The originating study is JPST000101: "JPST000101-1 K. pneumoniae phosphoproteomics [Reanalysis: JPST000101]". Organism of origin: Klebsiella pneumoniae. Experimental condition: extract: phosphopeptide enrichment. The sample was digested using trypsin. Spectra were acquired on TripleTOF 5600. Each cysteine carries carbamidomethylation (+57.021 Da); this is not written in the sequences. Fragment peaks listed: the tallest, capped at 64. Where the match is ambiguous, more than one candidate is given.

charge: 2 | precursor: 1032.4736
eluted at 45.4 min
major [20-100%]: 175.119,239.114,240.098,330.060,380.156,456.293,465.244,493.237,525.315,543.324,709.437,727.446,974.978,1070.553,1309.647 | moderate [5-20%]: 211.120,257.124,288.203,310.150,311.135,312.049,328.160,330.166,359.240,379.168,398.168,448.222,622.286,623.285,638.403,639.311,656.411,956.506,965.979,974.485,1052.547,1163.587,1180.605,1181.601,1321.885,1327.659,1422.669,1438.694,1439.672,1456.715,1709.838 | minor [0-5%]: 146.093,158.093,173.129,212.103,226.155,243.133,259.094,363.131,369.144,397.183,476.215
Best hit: QQAS[+79.9663]LEEQNNDALSPAIR
Confidence in the match: 98%
Formula: C81H135N26O35P
Mass error: +0.3 ppm
Precursor neutral mass: 2062.933 Da
Residues whose order the peaks leave open: S4-E6, E7-Q8, N10-D11
Peaks accounted for:
mz,ion
175.119,y1+
288.203,y2+
359.240,y3+
456.293,y4+
543.324,y5+
656.411,y6+
727.446,y7+
956.506,y9+
1070.553,y10+
1327.659,y12+
257.124,b2+
328.160,b3+
158.093,y1-NH3+
525.315,y5-H2O+
638.403,y6-H2O+
709.437,y7-H2O+
1052.547,y10-H2O+
1180.605,y11-H2O+
1309.647,y12-H2O+
1438.694,y13-H2O+
1439.672,y13-NH3+
1709.838,y16-H3PO4+
239.114,b2-H2O+
240.098,b2-NH3+
310.150,b3-H2O+
311.135,b3-NH3+
397.183,b4-H3PO4+
639.311,b6-H3PO4+
243.133,int LE
259.094,int EE